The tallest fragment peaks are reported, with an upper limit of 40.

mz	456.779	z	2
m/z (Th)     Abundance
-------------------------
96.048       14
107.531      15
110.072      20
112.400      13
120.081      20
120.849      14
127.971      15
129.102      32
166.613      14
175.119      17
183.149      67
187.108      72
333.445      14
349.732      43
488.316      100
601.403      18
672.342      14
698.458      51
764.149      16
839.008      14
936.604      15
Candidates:
1. DVPISIIR, 0.99
Modifications: none | Molecular formula: C41H73N11O12 | Calculated mass: 911.5440 Da | Precursor neutral mass: 911.543 Da
Ion assignments:
175.119  y(1)
488.316  y(4)
601.403  y(5)
698.458  y(6)
349.732  y(6) 2+
187.108  a(2)

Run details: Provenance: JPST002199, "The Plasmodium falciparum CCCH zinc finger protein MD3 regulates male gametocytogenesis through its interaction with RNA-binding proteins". BioID proximity labelling in gametocytes, streptavidin enrichment of biotinylated proteins, then LC-MS/MS proteomics. Peptides were generated by digestion with trypsin. Fragmented using HCD.